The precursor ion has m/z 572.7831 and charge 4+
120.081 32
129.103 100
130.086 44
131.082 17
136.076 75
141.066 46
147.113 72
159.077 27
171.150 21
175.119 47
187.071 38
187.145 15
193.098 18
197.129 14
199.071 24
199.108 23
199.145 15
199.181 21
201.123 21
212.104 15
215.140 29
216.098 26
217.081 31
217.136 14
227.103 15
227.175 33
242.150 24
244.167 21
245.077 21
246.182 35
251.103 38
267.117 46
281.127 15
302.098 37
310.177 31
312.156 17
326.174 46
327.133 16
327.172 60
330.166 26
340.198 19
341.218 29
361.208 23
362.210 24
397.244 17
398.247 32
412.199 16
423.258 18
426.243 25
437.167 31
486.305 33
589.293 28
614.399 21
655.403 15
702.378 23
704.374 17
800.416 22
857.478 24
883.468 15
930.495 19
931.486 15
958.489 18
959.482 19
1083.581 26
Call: N[Deamidated]EGYLQSQLGNPEGADKPNKK
Estimated confidence: 90%
Elemental formula: C97H154N28O36
Mass error: -2.1 ppm
Bond coverage: 7 of 20
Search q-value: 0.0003
Protein match: Fructose-bisphosphate aldolase (fbaA, B4EUH9)
Position in protein: 307-327
Protein's organism: Proteus mirabilis
Measured neutral mass: 2287.103 Da
Residues whose order the peaks leave open: N1-E2, Y4-N11, P12-E13, G14-D16, P18-K20
Ions assigned: y1-H2O (129.103); y1-NH3 (130.086); Y immonium (136.076); y1 (147.113); a2 (217.081); b2 (245.077); b3 (302.098); internal-KPN (340.198); y4 (486.305); y5 (614.399); y8 (857.478); y10 (1083.581)

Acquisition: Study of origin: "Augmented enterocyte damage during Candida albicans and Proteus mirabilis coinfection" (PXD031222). Organisms in this study: Candida albicans and Proteus mirabilis HI4320. Enzyme used for proteolysis: trypsin. Spectra from Q Exactive HF.